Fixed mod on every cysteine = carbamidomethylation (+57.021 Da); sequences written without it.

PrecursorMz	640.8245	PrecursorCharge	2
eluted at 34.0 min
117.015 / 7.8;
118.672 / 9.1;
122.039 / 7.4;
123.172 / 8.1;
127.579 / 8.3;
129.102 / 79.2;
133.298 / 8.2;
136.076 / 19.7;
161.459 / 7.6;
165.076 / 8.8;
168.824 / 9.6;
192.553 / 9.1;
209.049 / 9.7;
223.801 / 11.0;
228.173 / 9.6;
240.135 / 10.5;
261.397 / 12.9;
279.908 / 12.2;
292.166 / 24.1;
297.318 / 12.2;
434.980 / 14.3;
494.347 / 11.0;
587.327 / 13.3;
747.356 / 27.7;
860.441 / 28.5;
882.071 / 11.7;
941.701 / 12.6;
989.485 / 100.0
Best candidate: YKELCANINR (0.90)
Modified residues: only the fixed ones; Chemical formula: C54H89N17O17S; Monoisotopic mass: 1279.6343 Da; Cleavages seen: 4 of 9; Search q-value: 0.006; Organism: Plasmodium berghei; Precursor neutral mass: 1279.634 Da; Residues whose order the peaks leave open: Y1-K2, A6-R10
Identified fragments:
- 587.327: y_5
- 747.356: y_6
- 860.441: y_7
- 989.485: y_8
- 292.166: b_2
- 136.076: Y immonium

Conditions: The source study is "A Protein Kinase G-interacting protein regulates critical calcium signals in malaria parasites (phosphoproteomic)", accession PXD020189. Species of origin: Plasmodium berghei ANKA. Experimental condition: strain: ANKA. Peptides were produced with trypsin as the protease. The instrument in this experiment was Orbitrap Fusion Lumos.